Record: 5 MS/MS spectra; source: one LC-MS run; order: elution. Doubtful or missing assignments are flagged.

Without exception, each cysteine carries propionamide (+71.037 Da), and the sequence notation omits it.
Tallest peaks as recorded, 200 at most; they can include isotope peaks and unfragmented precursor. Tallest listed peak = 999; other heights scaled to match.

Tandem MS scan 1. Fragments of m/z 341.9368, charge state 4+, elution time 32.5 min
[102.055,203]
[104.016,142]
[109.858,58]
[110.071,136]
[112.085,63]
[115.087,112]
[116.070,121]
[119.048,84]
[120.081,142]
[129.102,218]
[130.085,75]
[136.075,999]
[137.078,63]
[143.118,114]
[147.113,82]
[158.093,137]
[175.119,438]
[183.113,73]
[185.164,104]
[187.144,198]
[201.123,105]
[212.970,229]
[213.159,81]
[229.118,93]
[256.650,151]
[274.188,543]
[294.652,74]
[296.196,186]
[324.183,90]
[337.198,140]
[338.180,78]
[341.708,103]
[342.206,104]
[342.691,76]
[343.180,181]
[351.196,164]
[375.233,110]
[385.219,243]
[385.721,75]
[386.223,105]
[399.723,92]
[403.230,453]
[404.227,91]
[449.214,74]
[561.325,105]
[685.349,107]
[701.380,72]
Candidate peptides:
* KKSEDLPYEVR isolated at M+1, probability 0.99
Formula: C60H98N16O20
Monoisotopic mass: 1362.7143 Da
Bonds covered: 7 of 10
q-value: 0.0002
Neutral mass: 1363.718 Da (M+1 peak)
Assignments: imm. Y (136.075), y2+ (274.188), y3+ (403.230), y1+ (175.119), y3-H2O+ (385.219), b2++ (129.102), imm. E (102.055), b6++ (351.196), y1-NH3+ (158.093), y3-H2O+ isotope (386.223), internal-DL-CO (201.123), internal-DL (229.118), b7++ (399.723), b5++ (294.652), b6+ (701.380), imm. Y isotope (137.078), imm. R-NH3 (112.085)

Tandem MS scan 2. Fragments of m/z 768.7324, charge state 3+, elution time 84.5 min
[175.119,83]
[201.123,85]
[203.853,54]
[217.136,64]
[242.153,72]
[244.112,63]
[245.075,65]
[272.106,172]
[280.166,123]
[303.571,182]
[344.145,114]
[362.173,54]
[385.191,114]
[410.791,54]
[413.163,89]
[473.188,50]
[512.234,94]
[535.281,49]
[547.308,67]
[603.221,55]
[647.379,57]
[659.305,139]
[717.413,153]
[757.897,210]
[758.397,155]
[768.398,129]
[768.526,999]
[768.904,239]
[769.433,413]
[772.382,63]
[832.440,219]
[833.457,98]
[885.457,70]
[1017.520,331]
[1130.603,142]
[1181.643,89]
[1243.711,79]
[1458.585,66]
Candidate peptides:
* EDVFLSVPCILGQN[+0.9840]GISDVVK, probability 0.90
Formula: C102H166N24O34S
Monoisotopic mass: 2303.1719 Da
Bonds covered: 8 of 20
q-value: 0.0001
Neutral mass: 2303.175 Da
Assignments: y10+ (1017.520), y8+ (832.440), y14++ (757.897), internal-PC (272.106), y14++ isotope (758.397), y7+ (717.413), y11+ (1130.603), b3+ (344.145), internal-PCI (385.191), internal-LS (201.123), y5+ (547.308), b2+ (245.075), b7-H2O+ (772.382), internal-PC-CO (244.112), internal-DVF (362.173)

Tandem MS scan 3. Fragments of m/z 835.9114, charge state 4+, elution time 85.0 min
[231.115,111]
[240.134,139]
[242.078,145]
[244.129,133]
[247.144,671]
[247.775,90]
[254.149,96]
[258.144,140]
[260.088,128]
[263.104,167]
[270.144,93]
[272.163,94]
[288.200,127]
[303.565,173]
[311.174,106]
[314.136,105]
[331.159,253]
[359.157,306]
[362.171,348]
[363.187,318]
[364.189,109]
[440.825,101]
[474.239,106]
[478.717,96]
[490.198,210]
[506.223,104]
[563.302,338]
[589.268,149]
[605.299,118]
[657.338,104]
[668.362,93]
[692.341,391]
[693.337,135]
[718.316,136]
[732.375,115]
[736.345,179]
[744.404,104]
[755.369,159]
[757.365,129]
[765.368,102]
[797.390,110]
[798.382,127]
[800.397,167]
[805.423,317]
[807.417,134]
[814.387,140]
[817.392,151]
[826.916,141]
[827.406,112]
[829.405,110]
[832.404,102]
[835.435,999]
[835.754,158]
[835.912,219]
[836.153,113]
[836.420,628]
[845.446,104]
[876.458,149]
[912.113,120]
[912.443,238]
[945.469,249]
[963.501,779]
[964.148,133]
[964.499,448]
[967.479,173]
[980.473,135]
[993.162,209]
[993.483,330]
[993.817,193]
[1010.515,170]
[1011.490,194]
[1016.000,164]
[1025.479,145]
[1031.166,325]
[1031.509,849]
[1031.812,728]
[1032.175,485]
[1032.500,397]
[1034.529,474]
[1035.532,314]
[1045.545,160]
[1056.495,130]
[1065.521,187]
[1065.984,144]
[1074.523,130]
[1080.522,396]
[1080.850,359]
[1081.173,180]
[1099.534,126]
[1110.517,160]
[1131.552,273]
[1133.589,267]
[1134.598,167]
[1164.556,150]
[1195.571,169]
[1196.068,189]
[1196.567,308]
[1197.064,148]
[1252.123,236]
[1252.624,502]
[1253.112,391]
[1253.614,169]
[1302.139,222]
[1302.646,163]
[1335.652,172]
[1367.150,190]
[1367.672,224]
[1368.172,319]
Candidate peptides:
* VFDSGVMVIELQSHKEEEM[+15.9949]VASALETVSEK isolated at M+3, probability 0.95
Formula: C143H233N35O52S2
Monoisotopic mass: 3336.6105 Da
Bonds covered: 16 of 29
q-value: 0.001
Neutral mass: 3339.616 Da (M+3 peak)
Assignments: y28+++ isotope (1031.509), y9+ (963.501), b2+ (247.144), y22++ isotope (1252.624), y10+ (1034.529), y9+ isotope (964.499), y6+ (692.341), b3+ (362.171), y5+ (563.302), y28+++ (1031.166), y3+ (363.187), y7+ (805.423), y10+ isotope (1035.532), y21++ 2nd isotope (1196.567), internal-DSGV (359.157), y11+ (1133.589), y9-H2O+ (945.469), y22++ (1252.123), y24++ (1367.150), y21++ isotope (1196.068), y19-H2O++ (1065.521), b7+ (736.345), y21++ (1195.571), y11+ isotope (1134.598), b8-H2O+ (817.392), y8+ (876.458), y21++ 3rd isotope (1197.064), internal-DSG-H2O (242.078), y19-NH3++ (1065.984), b15-H2O++ (826.916), y2-H2O+ (258.144), b7-H2O+ (718.316), internal-SGV (244.129), y19++ (1074.523), internal-DSG (260.088), b6+ (605.299), b15-NH3++ (827.406), y21+++ (797.390), y3+ isotope (364.189), b5+ (506.223), internal-SAL-H2O (254.149), internal-SAL (272.163)

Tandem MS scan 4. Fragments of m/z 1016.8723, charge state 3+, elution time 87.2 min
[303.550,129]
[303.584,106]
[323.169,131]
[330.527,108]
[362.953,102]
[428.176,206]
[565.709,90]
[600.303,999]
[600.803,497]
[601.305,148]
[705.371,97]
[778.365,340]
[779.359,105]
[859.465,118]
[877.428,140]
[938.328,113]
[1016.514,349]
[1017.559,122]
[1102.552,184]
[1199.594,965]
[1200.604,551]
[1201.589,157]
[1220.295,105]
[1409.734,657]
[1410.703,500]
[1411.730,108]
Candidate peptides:
* GPDSAPFLLGLLTNELPLPGPAVGEASTSAR isolated at M+1, probability 0.55
Neutral mass: 3047.595 Da (M+1 peak)
Assignments: y13++ (600.303), y13+ (1199.594), y15+ (1409.734), y13+ isotope (1200.604), y13++ isotope (600.803), y8+ (778.365), b5+ (428.176), y12+ (1102.552), y13++ 2nd isotope (601.305), y9+ (877.428), internal-PGPA (323.169), y15++ (705.371)

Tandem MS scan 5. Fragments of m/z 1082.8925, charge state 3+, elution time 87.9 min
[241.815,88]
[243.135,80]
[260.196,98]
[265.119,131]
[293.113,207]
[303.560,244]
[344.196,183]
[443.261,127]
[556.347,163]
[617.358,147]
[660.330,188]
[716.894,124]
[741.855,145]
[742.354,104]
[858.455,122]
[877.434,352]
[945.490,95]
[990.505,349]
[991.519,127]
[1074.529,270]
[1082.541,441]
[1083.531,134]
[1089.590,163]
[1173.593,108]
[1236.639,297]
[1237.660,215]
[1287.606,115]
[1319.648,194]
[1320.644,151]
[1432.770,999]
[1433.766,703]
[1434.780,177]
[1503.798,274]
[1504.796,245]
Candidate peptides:
* IVTESLNTSQYTYEIAPVFVLMEEEVLK isolated at M+1, probability 0.90
Formula: C148H233N31O48S
Monoisotopic mass: 3244.6465 Da
Bonds covered: 10 of 27
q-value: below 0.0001
Neutral mass: 3245.656 Da (M+1 peak)
Assignments: y12+ (1432.770), y12+ isotope (1433.766), y7+ (877.434), y8+ (990.505), y10+ (1236.639), y13+ (1503.798), y13+ isotope (1504.796), internal-YE (293.113), b12-H2O+ (1319.648), internal-PVF (344.196), y12+ 2nd isotope (1434.780), internal-PVFVL (556.347), y9+ (1089.590), b12-H2O+ isotope (1320.644), y5+ (617.358), internal-YT (265.119), internal-PVFV (443.261), y12++ (716.894), b8+ (858.455), y2+ (260.196), b9+ (945.490), internal-EI (243.135)

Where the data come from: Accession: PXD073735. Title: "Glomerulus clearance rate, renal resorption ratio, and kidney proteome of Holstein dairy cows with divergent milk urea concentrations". Sample origin: Bos taurus. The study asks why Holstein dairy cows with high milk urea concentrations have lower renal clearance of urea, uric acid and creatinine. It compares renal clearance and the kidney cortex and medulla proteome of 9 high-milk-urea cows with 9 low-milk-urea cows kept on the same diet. Sample details: strain: German Holstein; material: kidney cortex and medulla; medium: total mixed ration, 15% crude protein. The protease used was trypsin. Acquisition was done on Q Exactive HF.